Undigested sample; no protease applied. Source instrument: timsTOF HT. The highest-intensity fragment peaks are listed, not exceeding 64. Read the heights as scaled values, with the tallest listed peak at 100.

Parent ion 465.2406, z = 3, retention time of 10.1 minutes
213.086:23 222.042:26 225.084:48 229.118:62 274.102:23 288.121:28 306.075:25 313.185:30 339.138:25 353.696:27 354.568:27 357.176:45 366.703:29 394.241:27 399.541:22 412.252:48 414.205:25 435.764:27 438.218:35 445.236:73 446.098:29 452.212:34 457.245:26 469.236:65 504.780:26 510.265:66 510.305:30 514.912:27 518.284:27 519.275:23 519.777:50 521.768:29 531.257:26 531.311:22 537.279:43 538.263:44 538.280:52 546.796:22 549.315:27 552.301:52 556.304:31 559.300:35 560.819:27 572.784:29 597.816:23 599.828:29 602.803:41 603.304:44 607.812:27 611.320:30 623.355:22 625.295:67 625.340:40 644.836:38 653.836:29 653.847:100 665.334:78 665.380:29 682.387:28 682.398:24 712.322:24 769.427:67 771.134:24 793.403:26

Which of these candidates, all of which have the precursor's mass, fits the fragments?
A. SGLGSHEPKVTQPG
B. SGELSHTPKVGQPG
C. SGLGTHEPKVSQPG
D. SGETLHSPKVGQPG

Pick D, SGETLHSPKVGQPG. Matched b and y ions per candidate: 3 for A, 9 for B, 3 for C and 11 for D.

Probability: 0.99
Assigned peaks: b3 at 274.102 | internal GET at 288.121 | internal SPK at 313.185 | y9-NH3++ at 445.236 | y5 at 457.245 | b9++ at 469.236 | b10-NH3++ at 510.265 | internal PKVGQ at 510.305 | b11-H2O++ at 538.280 | y11-NH3++ at 552.301 | y11++ at 560.819 | b12-NH3++ at 602.803 | b12-NH3++ M+1 at 603.304 | b12++ at 611.320 | b6 at 625.295 | y12++ at 625.340 | y13-H2O++ at 644.836 | y13++ at 653.836 | y7 at 682.387 | b7 at 712.322 | y8 at 769.427